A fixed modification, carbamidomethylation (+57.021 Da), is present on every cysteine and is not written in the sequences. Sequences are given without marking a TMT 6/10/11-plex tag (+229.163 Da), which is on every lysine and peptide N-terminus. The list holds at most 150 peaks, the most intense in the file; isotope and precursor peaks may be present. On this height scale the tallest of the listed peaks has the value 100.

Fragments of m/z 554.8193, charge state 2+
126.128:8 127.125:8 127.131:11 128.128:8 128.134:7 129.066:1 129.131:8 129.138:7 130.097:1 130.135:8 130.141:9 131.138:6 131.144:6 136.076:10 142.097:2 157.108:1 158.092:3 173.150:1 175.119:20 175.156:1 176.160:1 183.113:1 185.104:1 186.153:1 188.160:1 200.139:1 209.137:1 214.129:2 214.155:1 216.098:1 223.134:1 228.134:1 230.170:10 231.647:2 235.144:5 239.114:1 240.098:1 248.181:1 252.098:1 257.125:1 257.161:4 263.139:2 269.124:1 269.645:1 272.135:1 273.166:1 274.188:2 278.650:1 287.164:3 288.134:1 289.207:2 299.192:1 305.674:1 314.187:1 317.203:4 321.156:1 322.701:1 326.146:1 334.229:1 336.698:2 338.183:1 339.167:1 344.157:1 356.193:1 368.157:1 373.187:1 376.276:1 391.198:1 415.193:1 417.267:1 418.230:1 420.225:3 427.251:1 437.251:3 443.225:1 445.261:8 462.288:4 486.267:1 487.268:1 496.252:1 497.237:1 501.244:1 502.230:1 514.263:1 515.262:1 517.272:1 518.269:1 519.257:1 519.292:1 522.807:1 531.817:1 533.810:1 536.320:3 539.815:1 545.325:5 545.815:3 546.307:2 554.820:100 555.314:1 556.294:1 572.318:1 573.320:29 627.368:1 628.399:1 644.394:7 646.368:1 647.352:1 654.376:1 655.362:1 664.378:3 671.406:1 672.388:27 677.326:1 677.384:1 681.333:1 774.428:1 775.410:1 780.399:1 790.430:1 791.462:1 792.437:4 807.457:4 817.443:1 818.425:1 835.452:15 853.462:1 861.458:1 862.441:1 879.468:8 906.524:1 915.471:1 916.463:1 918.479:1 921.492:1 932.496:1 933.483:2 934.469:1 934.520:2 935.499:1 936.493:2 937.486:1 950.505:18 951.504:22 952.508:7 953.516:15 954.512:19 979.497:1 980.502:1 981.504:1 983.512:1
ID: SQQVYVR, 99%
Chemical formula: C46[13C]4H82N13[15N]O14
Precursor mass error: +0.1 ppm
Intensity explained: 71%
Cleavages seen: 6 of 6
Source protein: Wiskott-Aldrich syndrome protein family member (Wasf3, A0A8I6G8L2)
Species: Rattus norvegicus
Precursor neutral mass: 1107.624 Da
Order not shown by the fragments: none
Interpreted peaks:
reporter 126.128
reporter 127.125
reporter 127.131
reporter 128.128
reporter 128.134
reporter 129.131
reporter 129.138
reporter 130.135
reporter 130.141
reporter 131.138
reporter 131.144
imm. Y 136.076
y1-H2O 157.108
y1-NH3 158.092
y1 175.119
int(QV-CO) 200.139
int(QV) 228.134
cleaved tag 230.170
int(VY-CO) 235.144
int(QQ) 257.125
y2-NH3 257.161
int(VY) 263.139
y2 274.188
a1 289.207
b1 317.203
int(QQV) 356.193
int(QVY) 391.198
a2 417.267
y3-NH3 420.225
b2-H2O 427.251
y3 437.251
b2 445.261
int(QQVY) 519.257
y4-NH3 519.292
y4 536.320
a3 545.325
precursor-H2O^2 545.815
precursor-NH3^2 546.307
precursor^2 554.820
b3 573.320
a4 644.394
y5-NH3 647.352
b4-H2O 654.376
b4-NH3 655.362
y5 664.378
b4 672.388
y6-NH3 775.410
y6 792.437
a5 807.457
b5-H2O 817.443
b5-NH3 818.425
b5 835.452
a6 906.524
b6 934.520

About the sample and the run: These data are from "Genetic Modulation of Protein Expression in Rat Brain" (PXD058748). The sample material stems from Rattus norvegicus. The peptides come from proteins digested with trypsin. Which instrument and fragmentation? Orbitrap Fusion and HCD.